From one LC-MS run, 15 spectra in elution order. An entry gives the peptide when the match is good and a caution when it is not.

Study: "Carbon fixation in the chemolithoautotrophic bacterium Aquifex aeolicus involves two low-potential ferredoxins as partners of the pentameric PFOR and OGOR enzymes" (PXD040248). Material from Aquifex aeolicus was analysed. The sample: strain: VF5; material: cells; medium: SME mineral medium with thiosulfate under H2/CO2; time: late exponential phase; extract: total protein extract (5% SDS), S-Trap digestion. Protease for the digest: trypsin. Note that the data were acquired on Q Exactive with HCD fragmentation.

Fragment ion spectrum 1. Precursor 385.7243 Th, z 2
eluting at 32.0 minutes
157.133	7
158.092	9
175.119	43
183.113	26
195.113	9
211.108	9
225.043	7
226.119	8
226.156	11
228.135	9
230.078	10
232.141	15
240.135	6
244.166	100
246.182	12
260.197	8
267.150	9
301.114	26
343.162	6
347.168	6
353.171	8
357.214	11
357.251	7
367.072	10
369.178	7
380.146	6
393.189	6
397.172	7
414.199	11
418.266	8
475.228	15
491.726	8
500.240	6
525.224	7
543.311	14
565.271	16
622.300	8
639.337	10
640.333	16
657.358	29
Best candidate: LNDAIPK
Assignment confidence: 0.99
Peaks accounted for:
157.133	7 "n/a"
158.092	9 "n/a"
175.119	43 "n/a"
183.113	26 "n/a"
195.113	9 "n/a"
211.108	9 "b2-NH3+"
225.043	7 "n/a"
226.119	8 "n/a"
226.156	11 "y2-H2O+"
228.135	9 "b2+"
230.078	10 "n/a"
232.141	15 "n/a"
240.135	6 "n/a"
244.166	100 "y2+"
246.182	12 "n/a"
260.197	8 "n/a"
267.150	9 "n/a"
301.114	26 "NDA internal"
343.162	6 "b3+"
347.168	6 "n/a"
353.171	8 "n/a"
357.214	11 "n/a"
357.251	7 "y3+"
367.072	10 "n/a"
369.178	7 "n/a"
380.146	6 "n/a"
393.189	6 "n/a"
397.172	7 "b4-NH3+"
414.199	11 "b4+"
418.266	8 "n/a"
475.228	15 "n/a"
491.726	8 "n/a"
500.240	6 "n/a"
525.224	7 "n/a"
543.311	14 "y5+"
565.271	16 "n/a"
622.300	8 "n/a"
639.337	10 "n/a"
640.333	16 "y6-NH3+"
657.358	29 "y6+"

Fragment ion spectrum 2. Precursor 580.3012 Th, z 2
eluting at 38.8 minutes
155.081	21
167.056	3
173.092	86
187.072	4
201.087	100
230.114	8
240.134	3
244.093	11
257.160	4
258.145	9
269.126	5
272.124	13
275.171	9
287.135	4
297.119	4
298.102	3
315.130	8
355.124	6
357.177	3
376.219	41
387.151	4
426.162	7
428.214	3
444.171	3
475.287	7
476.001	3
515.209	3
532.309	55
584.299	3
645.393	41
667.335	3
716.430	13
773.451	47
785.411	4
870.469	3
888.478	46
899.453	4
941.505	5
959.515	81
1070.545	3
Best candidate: AEADGALGVTQK
Assignment confidence: 0.99
Peaks accounted for:
155.081	21 "n/a"
167.056	3 "n/a"
173.092	86 "a2+"
187.072	4 "AD internal"
201.087	100 "b2+"
230.114	8 "TQ internal"
240.134	3 "n/a"
244.093	11 "ADG internal"
257.160	4 "y2-H2O+"
258.145	9 "y2-NH3+"
269.126	5 "n/a"
272.124	13 "b3+"
275.171	9 "y2+"
287.135	4 "n/a"
297.119	4 "n/a"
298.102	3 "n/a"
315.130	8 "ADGA internal"
355.124	6 "n/a"
357.177	3 "DGAL internal"
376.219	41 "y3+"
387.151	4 "b4+"
426.162	7 "b5-H2O+"
428.214	3 "n/a"
444.171	3 "b5+"
475.287	7 "y4+"
476.001	3 "n/a"
515.209	3 "b6+"
532.309	55 "y5+"
584.299	3 "n/a"
645.393	41 "y6+"
667.335	3 "n/a"
716.430	13 "y7+"
773.451	47 "y8+"
785.411	4 "n/a"
870.469	3 "y9-H2O+"
888.478	46 "y9+"
899.453	4 "n/a"
941.505	5 "y10-H2O+"
959.515	81 "y10+"
1070.545	3 "y11-H2O+"

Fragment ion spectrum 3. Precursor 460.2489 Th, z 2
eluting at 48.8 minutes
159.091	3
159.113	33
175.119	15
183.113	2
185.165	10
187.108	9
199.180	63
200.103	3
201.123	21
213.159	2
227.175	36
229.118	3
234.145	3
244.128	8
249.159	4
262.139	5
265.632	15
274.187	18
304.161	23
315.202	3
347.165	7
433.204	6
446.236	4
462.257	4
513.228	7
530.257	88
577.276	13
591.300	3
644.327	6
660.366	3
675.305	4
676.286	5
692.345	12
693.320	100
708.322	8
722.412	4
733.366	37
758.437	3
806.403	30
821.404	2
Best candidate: ILYPEER
Assignment confidence: 0.99
Peaks accounted for:
159.091	3 "n/a"
159.113	33 "n/a"
175.119	15 "y1+"
183.113	2 "n/a"
185.165	10 "n/a"
187.108	9 "n/a"
199.180	63 "a2+"
200.103	3 "n/a"
201.123	21 "n/a"
213.159	2 "n/a"
227.175	36 "b2+"
229.118	3 "n/a"
234.145	3 "n/a"
244.128	8 "n/a"
249.159	4 "n/a"
262.139	5 "n/a"
265.632	15 "y4++"
274.187	18 "n/a"
304.161	23 "y2+"
315.202	3 "n/a"
347.165	7 "y5++"
433.204	6 "y3+"
446.236	4 "n/a"
462.257	4 "n/a"
513.228	7 "y4-NH3+"
530.257	88 "y4+"
577.276	13 "n/a"
591.300	3 "n/a"
644.327	6 "n/a"
660.366	3 "n/a"
675.305	4 "y5-H2O+"
676.286	5 "n/a"
692.345	12 "n/a"
693.320	100 "y5+"
708.322	8 "n/a"
722.412	4 "n/a"
733.366	37 "n/a"
758.437	3 "n/a"
806.403	30 "y6+"
821.404	2 "n/a"

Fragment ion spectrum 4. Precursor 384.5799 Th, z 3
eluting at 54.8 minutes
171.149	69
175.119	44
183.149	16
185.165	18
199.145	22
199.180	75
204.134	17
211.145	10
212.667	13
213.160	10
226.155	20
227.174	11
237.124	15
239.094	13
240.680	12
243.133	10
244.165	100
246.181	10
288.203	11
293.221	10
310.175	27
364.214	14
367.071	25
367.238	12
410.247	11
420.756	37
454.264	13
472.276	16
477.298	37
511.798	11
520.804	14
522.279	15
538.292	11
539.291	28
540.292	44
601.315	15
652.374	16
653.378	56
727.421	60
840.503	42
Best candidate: VVIIGRPNVGK
Assignment confidence: 0.90
Peaks accounted for:
171.149	69 "a2+"
175.119	44 "n/a"
183.149	16 "n/a"
185.165	18 "n/a"
199.145	22 "b2+"
199.180	75 "n/a"
204.134	17 "y2+"
211.145	10 "n/a"
212.667	13 "n/a"
213.160	10 "n/a"
226.155	20 "n/a"
227.174	11 "n/a"
237.124	15 "n/a"
239.094	13 "n/a"
240.680	12 "n/a"
243.133	10 "n/a"
244.165	100 "n/a"
246.181	10 "n/a"
288.203	11 "n/a"
293.221	10 "n/a"
310.175	27 "n/a"
364.214	14 "y7++"
367.071	25 "n/a"
367.238	12 "n/a"
410.247	11 "n/a"
420.756	37 "y8++"
454.264	13 "n/a"
472.276	16 "n/a"
477.298	37 "y9++"
511.798	11 "n/a"
520.804	14 "n/a"
522.279	15 "n/a"
538.292	11 "n/a"
539.291	28 "n/a"
540.292	44 "n/a"
601.315	15 "n/a"
652.374	16 "n/a"
653.378	56 "y6-NH3+"
727.421	60 "y7+"
840.503	42 "y8+"

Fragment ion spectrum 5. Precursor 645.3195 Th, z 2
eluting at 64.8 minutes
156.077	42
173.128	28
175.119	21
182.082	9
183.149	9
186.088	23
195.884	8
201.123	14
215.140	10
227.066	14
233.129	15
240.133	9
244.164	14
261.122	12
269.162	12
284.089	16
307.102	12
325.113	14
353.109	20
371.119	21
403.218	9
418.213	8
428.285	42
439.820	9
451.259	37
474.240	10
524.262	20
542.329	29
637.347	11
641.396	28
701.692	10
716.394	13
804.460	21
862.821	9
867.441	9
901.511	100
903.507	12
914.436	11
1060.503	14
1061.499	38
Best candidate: EDGSPYVNPAIK
Assignment confidence: 0.90
Peaks accounted for:
156.077	42 "n/a"
173.128	28 "n/a"
175.119	21 "n/a"
182.082	9 "n/a"
183.149	9 "n/a"
186.088	23 "n/a"
195.884	8 "n/a"
201.123	14 "n/a"
215.140	10 "n/a"
227.066	14 "b2-H2O+"
233.129	15 "PY-CO internal"
240.133	9 "n/a"
244.164	14 "n/a"
261.122	12 "PY internal"
269.162	12 "n/a"
284.089	16 "b3-H2O+"
307.102	12 "n/a"
325.113	14 "n/a"
353.109	20 "n/a"
371.119	21 "b4-H2O+"
403.218	9 "n/a"
418.213	8 "n/a"
428.285	42 "y4+"
439.820	9 "n/a"
451.259	37 "y8++"
474.240	10 "n/a"
524.262	20 "n/a"
542.329	29 "y5+"
637.347	11 "n/a"
641.396	28 "y6+"
701.692	10 "n/a"
716.394	13 "n/a"
804.460	21 "y7+"
862.821	9 "n/a"
867.441	9 "n/a"
901.511	100 "y8+"
903.507	12 "n/a"
914.436	11 "n/a"
1060.503	14 "n/a"
1061.499	38 "n/a"

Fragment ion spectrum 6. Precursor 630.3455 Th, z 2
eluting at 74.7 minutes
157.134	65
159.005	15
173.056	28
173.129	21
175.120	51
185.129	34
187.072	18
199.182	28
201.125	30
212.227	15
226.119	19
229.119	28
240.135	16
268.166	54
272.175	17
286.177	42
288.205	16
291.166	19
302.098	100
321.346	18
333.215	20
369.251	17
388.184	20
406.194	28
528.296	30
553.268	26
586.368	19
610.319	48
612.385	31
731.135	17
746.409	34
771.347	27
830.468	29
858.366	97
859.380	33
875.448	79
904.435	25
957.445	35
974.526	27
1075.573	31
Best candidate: ALTVEIQGDSVK
Assignment confidence: 0.90
Peaks accounted for:
157.134	65 "a2+"
159.005	15 "n/a"
173.056	28 "n/a"
173.129	21 "n/a"
175.120	51 "n/a"
185.129	34 "b2+"
187.072	18 "n/a"
199.182	28 "n/a"
201.125	30 "n/a"
212.227	15 "n/a"
226.119	19 "n/a"
229.119	28 "n/a"
240.135	16 "n/a"
268.166	54 "b3-H2O+"
272.175	17 "n/a"
286.177	42 "b3+"
288.205	16 "n/a"
291.166	19 "n/a"
302.098	100 "n/a"
321.346	18 "n/a"
333.215	20 "y3+"
369.251	17 "n/a"
388.184	20 "n/a"
406.194	28 "n/a"
528.296	30 "n/a"
553.268	26 "n/a"
586.368	19 "n/a"
610.319	48 "n/a"
612.385	31 "n/a"
731.135	17 "n/a"
746.409	34 "y7+"
771.347	27 "n/a"
830.468	29 "n/a"
858.366	97 "n/a"
859.380	33 "n/a"
875.448	79 "y8+"
904.435	25 "n/a"
957.445	35 "n/a"
974.526	27 "y9+"
1075.573	31 "y10+"

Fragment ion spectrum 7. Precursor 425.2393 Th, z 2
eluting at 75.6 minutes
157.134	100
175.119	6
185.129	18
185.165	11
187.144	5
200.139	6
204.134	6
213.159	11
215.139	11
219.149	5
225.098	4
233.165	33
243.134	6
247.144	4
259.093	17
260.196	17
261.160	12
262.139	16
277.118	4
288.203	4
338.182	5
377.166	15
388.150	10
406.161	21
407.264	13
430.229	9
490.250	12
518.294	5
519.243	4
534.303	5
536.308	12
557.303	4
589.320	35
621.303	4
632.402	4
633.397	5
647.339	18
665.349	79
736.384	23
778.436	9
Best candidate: AIEEFLK
Assignment confidence: 0.65
Also possible: ALEEFLK, 0.35
The I/L forms fit the peaks equally well.
Peaks accounted for for the first candidate:
157.134	100 "a2+"
175.119	6 "n/a"
185.129	18 "b2+"
185.165	11 "n/a"
187.144	5 "n/a"
200.139	6 "n/a"
204.134	6 "n/a"
213.159	11 "n/a"
215.139	11 "IE-CO internal"
219.149	5 "n/a"
225.098	4 "n/a"
233.165	33 "FL-CO internal"
243.134	6 "IE internal"
247.144	4 "n/a"
259.093	17 "EE internal"
260.196	17 "y2+"
261.160	12 "FL internal"
262.139	16 "n/a"
277.118	4 "EF internal"
288.203	4 "n/a"
338.182	5 "n/a"
377.166	15 "n/a"
388.150	10 "EEF-H2O internal"
406.161	21 "EEF internal"
407.264	13 "y3+"
430.229	9 "n/a"
490.250	12 "n/a"
518.294	5 "y4-H2O+"
519.243	4 "IEEF internal"
534.303	5 "n/a"
536.308	12 "y4+"
557.303	4 "n/a"
589.320	35 "n/a"
621.303	4 "n/a"
632.402	4 "n/a"
633.397	5 "n/a"
647.339	18 "y5-H2O+"
665.349	79 "y5+"
736.384	23 "n/a"
778.436	9 "y6+"

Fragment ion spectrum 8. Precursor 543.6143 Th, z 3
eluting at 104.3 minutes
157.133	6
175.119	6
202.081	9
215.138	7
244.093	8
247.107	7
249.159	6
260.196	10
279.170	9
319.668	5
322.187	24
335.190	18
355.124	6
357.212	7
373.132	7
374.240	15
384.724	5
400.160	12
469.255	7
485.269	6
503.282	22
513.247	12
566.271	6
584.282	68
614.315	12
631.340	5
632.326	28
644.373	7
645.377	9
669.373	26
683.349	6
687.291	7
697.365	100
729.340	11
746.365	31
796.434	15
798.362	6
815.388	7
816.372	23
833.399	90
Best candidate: ALHFDLVSNEENLK
Assignment confidence: 0.99
Peaks accounted for:
157.133	6 "a2+"
175.119	6 "n/a"
202.081	9 "SN internal"
215.138	7 "n/a"
244.093	8 "NE internal"
247.107	7 "n/a"
249.159	6 "n/a"
260.196	10 "y2+"
279.170	9 "n/a"
319.668	5 "n/a"
322.187	24 "b3+"
335.190	18 "n/a"
355.124	6 "NEE-H2O internal"
357.212	7 "y3-NH3+"
373.132	7 "NEE internal"
374.240	15 "y3+"
384.724	5 "n/a"
400.160	12 "HFD internal"
469.255	7 "b4+"
485.269	6 "y4-H2O+"
503.282	22 "y4+"
513.247	12 "LHFD internal"
566.271	6 "b5-H2O+"
584.282	68 "b5+"
614.315	12 "y5-H2O+"
631.340	5 "n/a"
632.326	28 "y5+"
644.373	7 "n/a"
645.377	9 "n/a"
669.373	26 "a6+"
683.349	6 "n/a"
687.291	7 "n/a"
697.365	100 "b6+"
729.340	11 "y6-NH3+"
746.365	31 "y6+"
796.434	15 "b7+"
798.362	6 "n/a"
815.388	7 "y7-H2O+"
816.372	23 "y7-NH3+"
833.399	90 "y7+"

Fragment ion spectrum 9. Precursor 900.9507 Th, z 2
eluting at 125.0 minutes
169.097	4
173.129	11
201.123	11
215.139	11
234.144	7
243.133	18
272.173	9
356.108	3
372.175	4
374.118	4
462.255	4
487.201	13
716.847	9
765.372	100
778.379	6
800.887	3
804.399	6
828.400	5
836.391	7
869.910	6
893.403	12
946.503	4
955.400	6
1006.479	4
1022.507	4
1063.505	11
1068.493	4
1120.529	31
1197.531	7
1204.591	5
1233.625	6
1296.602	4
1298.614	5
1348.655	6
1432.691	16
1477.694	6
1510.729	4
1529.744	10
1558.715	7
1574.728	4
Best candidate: SIAPPMEEEEILEVSK
Assignment confidence: 0.90
Peaks accounted for:
169.097	4 "AP internal"
173.129	11 "a2+"
201.123	11 "b2+"
215.139	11 "EI-CO internal"
234.144	7 "y2+"
243.133	18 "EI internal"
272.173	9 "n/a"
356.108	3 "n/a"
372.175	4 "EEI internal"
374.118	4 "n/a"
462.255	4 "y4+"
487.201	13 "n/a"
716.847	9 "y12++"
765.372	100 "y13++"
778.379	6 "n/a"
800.887	3 "y14++"
804.399	6 "n/a"
828.400	5 "n/a"
836.391	7 "n/a"
869.910	6 "n/a"
893.403	12 "n/a"
946.503	4 "y8+"
955.400	6 "n/a"
1006.479	4 "n/a"
1022.507	4 "n/a"
1063.505	11 "n/a"
1068.493	4 "n/a"
1120.529	31 "n/a"
1197.531	7 "n/a"
1204.591	5 "y10+"
1233.625	6 "n/a"
1296.602	4 "n/a"
1298.614	5 "n/a"
1348.655	6 "n/a"
1432.691	16 "y12+"
1477.694	6 "n/a"
1510.729	4 "n/a"
1529.744	10 "y13+"
1558.715	7 "n/a"
1574.728	4 "n/a"

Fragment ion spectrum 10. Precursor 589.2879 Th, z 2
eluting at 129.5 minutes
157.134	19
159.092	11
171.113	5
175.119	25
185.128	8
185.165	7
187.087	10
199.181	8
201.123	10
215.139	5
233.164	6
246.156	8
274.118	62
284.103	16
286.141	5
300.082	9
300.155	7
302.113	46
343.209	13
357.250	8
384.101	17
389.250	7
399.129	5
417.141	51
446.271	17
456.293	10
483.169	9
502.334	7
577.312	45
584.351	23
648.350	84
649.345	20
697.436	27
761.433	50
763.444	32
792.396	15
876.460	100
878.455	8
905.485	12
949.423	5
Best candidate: DWDLAMSIAR
Assignment confidence: 0.99
Peaks accounted for:
157.134	19 "LA-CO internal"
159.092	11 "imm W"
171.113	5 "n/a"
175.119	25 "y1+"
185.128	8 "LA internal"
185.165	7 "n/a"
187.087	10 "n/a"
199.181	8 "n/a"
201.123	10 "SI internal"
215.139	5 "n/a"
233.164	6 "n/a"
246.156	8 "y2+"
274.118	62 "a2+"
284.103	16 "b2-H2O+"
286.141	5 "n/a"
300.082	9 "n/a"
300.155	7 "DLA internal"
302.113	46 "b2+"
343.209	13 "n/a"
357.250	8 "n/a"
384.101	17 "n/a"
389.250	7 "n/a"
399.129	5 "b3-H2O+"
417.141	51 "b3+"
446.271	17 "y4+"
456.293	10 "n/a"
483.169	9 "n/a"
502.334	7 "n/a"
577.312	45 "y5+"
584.351	23 "n/a"
648.350	84 "y6+"
649.345	20 "n/a"
697.436	27 "n/a"
761.433	50 "y7+"
763.444	32 "n/a"
792.396	15 "n/a"
876.460	100 "y8+"
878.455	8 "n/a"
905.485	12 "n/a"
949.423	5 "n/a"

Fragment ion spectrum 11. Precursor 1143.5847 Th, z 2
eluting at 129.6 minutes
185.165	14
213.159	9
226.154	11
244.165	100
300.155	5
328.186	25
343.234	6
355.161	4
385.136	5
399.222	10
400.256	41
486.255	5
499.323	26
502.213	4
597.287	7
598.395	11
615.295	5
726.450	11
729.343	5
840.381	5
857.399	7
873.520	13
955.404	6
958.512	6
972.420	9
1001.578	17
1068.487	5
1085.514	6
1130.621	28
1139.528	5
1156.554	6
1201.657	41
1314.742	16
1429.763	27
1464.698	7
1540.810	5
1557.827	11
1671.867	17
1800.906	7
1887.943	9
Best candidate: VIDASENQDLAEQFQVVGVPK
Assignment confidence: 0.99
Peaks accounted for:
185.165	14 "a2+"
213.159	9 "b2+"
226.154	11 "y2-H2O+"
244.165	100 "y2+"
300.155	5 "IDA internal"
328.186	25 "b3+"
343.234	6 "y3+"
355.161	4 "n/a"
385.136	5 "n/a"
399.222	10 "b4+"
400.256	41 "y4+"
486.255	5 "b5+"
499.323	26 "y5+"
502.213	4 "n/a"
597.287	7 "b6-H2O+"
598.395	11 "y6+"
615.295	5 "b6+"
726.450	11 "y7+"
729.343	5 "b7+"
840.381	5 "b8-NH3+"
857.399	7 "b8+"
873.520	13 "y8+"
955.404	6 "b9-NH3+"
958.512	6 "n/a"
972.420	9 "b9+"
1001.578	17 "y9+"
1068.487	5 "b10-NH3+"
1085.514	6 "b10+"
1130.621	28 "y10+"
1139.528	5 "b11-NH3+"
1156.554	6 "b11+"
1201.657	41 "y11+"
1314.742	16 "y12+"
1429.763	27 "y13+"
1464.698	7 "n/a"
1540.810	5 "y14-NH3+"
1557.827	11 "y14+"
1671.867	17 "y15+"
1800.906	7 "y16+"
1887.943	9 "y17+"

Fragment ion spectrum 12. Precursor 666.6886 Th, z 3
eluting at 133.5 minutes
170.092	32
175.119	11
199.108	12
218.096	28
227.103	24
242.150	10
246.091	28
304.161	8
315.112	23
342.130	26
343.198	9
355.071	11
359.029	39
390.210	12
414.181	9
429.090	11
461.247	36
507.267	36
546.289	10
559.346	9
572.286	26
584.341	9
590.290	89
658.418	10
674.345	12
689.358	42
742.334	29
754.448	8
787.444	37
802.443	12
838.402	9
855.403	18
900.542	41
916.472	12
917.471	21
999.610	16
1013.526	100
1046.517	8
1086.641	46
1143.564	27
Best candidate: GALTQIGLTPEDLVEATNR
Assignment confidence: 0.99
Peaks accounted for:
170.092	32 "n/a"
175.119	11 "y1+"
199.108	12 "n/a"
218.096	28 "n/a"
227.103	24 "n/a"
242.150	10 "b3+"
246.091	28 "n/a"
304.161	8 "n/a"
315.112	23 "n/a"
342.130	26 "PED internal"
343.198	9 "b4+"
355.071	11 "n/a"
359.029	39 "n/a"
390.210	12 "y3+"
414.181	9 "n/a"
429.090	11 "n/a"
461.247	36 "y4+"
507.267	36 "n/a"
546.289	10 "n/a"
559.346	9 "n/a"
572.286	26 "y10++"
584.341	9 "b6+"
590.290	89 "y5+"
658.418	10 "n/a"
674.345	12 "n/a"
689.358	42 "y6+"
742.334	29 "n/a"
754.448	8 "b8+"
787.444	37 "n/a"
802.443	12 "y7+"
838.402	9 "n/a"
855.403	18 "n/a"
900.542	41 "n/a"
916.472	12 "n/a"
917.471	21 "y8+"
999.610	16 "n/a"
1013.526	100 "n/a"
1046.517	8 "y9+"
1086.641	46 "n/a"
1143.564	27 "y10+"

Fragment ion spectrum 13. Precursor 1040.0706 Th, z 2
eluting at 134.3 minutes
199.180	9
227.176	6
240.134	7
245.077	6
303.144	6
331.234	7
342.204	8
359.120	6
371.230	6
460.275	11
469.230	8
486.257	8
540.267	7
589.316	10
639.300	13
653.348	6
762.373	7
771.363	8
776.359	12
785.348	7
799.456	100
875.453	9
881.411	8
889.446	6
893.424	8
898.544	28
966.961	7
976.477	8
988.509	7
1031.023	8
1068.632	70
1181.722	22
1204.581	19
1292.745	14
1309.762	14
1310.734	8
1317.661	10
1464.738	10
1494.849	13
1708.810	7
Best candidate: LIDENGQQIGIVPIEEALK
Assignment confidence: 0.99
Peaks accounted for:
199.180	9 "a2+"
227.176	6 "b2+"
240.134	7 "n/a"
245.077	6 "DE internal"
303.144	6 "n/a"
331.234	7 "y3+"
342.204	8 "b3+"
359.120	6 "DEN internal"
371.230	6 "n/a"
460.275	11 "y4+"
469.230	8 "PIEE internal"
486.257	8 "n/a"
540.267	7 "PIEEA internal"
589.316	10 "y5+"
639.300	13 "n/a"
653.348	6 "PIEEAL internal"
762.373	7 "n/a"
771.363	8 "n/a"
776.359	12 "n/a"
785.348	7 "n/a"
799.456	100 "y7+"
875.453	9 "n/a"
881.411	8 "b8-NH3+"
889.446	6 "n/a"
893.424	8 "n/a"
898.544	28 "n/a"
966.961	7 "n/a"
976.477	8 "n/a"
988.509	7 "n/a"
1031.023	8 "n/a"
1068.632	70 "y10+"
1181.722	22 "y11+"
1204.581	19 "n/a"
1292.745	14 "y12-NH3+"
1309.762	14 "y12+"
1310.734	8 "n/a"
1317.661	10 "n/a"
1464.738	10 "n/a"
1494.849	13 "y14+"
1708.810	7 "n/a"

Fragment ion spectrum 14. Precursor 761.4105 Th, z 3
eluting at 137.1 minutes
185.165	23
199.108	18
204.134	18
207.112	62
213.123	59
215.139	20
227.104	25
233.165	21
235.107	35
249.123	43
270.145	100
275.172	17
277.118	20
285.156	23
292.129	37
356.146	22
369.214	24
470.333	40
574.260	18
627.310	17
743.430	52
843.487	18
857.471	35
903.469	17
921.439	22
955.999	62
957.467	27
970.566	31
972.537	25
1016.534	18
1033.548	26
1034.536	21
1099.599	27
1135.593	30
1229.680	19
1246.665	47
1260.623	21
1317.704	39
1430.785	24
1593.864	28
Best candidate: YAGLNAVYLAFEINPEELKK
Assignment confidence: 0.99
Peaks accounted for:
185.165	23 "n/a"
199.108	18 "n/a"
204.134	18 "n/a"
207.112	62 "a2+"
213.123	59 "n/a"
215.139	20 "n/a"
227.104	25 "n/a"
233.165	21 "n/a"
235.107	35 "b2+"
249.123	43 "n/a"
270.145	100 "n/a"
275.172	17 "n/a"
277.118	20 "n/a"
285.156	23 "GLN internal"
292.129	37 "b3+"
356.146	22 "PEE internal"
369.214	24 "n/a"
470.333	40 "n/a"
574.260	18 "n/a"
627.310	17 "n/a"
743.430	52 "y6+"
843.487	18 "n/a"
857.471	35 "y7+"
903.469	17 "n/a"
921.439	22 "n/a"
955.999	62 "n/a"
957.467	27 "n/a"
970.566	31 "y8+"
972.537	25 "n/a"
1016.534	18 "n/a"
1033.548	26 "n/a"
1034.536	21 "n/a"
1099.599	27 "y9+"
1135.593	30 "n/a"
1229.680	19 "n/a"
1246.665	47 "y10+"
1260.623	21 "n/a"
1317.704	39 "y11+"
1430.785	24 "y12+"
1593.864	28 "y13+"

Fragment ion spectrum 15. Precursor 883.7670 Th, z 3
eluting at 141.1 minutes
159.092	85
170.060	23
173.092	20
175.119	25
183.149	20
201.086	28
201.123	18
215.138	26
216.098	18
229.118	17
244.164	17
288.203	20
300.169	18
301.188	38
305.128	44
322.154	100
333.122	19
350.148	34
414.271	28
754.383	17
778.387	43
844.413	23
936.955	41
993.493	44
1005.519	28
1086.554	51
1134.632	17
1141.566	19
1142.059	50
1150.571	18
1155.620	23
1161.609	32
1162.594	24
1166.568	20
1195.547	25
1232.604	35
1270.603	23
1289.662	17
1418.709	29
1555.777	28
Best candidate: WYQSVIWMHEQGVDTFVEIGPK
Assignment confidence: 0.99
Peaks accounted for:
159.092	85 "imm W"
170.060	23 "n/a"
173.092	20 "n/a"
175.119	25 "n/a"
183.149	20 "n/a"
201.086	28 "n/a"
201.123	18 "VE-CO internal"
215.138	26 "n/a"
216.098	18 "QS internal"
229.118	17 "VE internal"
244.164	17 "y2+"
288.203	20 "n/a"
300.169	18 "IW internal"
301.188	38 "y3+"
305.128	44 "n/a"
322.154	100 "a2+"
333.122	19 "n/a"
350.148	34 "b2+"
414.271	28 "y4+"
754.383	17 "n/a"
778.387	43 "y14++"
844.413	23 "n/a"
936.955	41 "y16++"
993.493	44 "y17++"
1005.519	28 "y9+"
1086.554	51 "y19++"
1134.632	17 "n/a"
1141.566	19 "y20-H2O++"
1142.059	50 "y20-NH3++"
1150.571	18 "y20++"
1155.620	23 "n/a"
1161.609	32 "y11+"
1162.594	24 "n/a"
1166.568	20 "n/a"
1195.547	25 "n/a"
1232.604	35 "n/a"
1270.603	23 "n/a"
1289.662	17 "y12+"
1418.709	29 "y13+"
1555.777	28 "y14+"